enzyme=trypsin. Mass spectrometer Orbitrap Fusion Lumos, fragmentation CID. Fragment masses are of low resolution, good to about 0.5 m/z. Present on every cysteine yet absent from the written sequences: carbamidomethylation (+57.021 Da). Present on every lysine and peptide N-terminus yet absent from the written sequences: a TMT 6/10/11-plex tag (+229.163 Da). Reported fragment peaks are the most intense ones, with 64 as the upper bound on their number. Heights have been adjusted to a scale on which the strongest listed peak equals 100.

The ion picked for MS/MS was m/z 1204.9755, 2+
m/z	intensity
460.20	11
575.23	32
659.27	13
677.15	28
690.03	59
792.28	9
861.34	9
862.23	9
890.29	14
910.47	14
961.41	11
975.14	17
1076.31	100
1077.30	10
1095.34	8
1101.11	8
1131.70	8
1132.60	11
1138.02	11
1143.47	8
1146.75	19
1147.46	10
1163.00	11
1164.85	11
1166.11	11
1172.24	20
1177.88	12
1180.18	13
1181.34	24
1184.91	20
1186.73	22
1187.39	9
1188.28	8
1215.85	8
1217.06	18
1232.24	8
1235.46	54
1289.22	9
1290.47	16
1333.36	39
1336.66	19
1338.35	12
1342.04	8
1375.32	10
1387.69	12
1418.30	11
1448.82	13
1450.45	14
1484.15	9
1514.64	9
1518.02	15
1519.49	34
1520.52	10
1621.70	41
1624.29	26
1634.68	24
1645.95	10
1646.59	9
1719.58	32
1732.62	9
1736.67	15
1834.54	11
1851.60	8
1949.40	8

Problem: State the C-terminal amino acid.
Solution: R (arginine).

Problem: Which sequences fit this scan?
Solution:
* DDDDSIADFLNS(+79.97)DEEEDR	99%

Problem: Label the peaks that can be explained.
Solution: 1076.31 b8, 690.03 b4, 1235.46 y10-H3PO4, 1621.70 y14-H3PO4, 1333.36 y10, 1519.49 y12, 575.23 b3, 1719.58 y14, 677.15 y5, 1634.68 b13-H3PO4, 975.14 y8-H3PO4 or y16^2, 1736.67 y15-H3PO4, 890.29 b6, 1450.45 b11, 961.41 b7, 1834.54 y15, 460.20 b2, 1520.52 y12 iso1, 1077.30 b8 iso1, 862.23 a6, 792.28 y6, 1732.62 b13, 861.34 y7-H3PO4, 1851.60 y16-H3PO4

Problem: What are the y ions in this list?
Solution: y5, y6, y10, y12, y14 and y15.

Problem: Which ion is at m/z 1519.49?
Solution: m/z 1519.49 represents y12, namely the last 12 residues (ADFLNSDEEEDR), charge 1+.

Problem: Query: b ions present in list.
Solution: b2, b3, b4, b6, b7, b8, b11 and b13.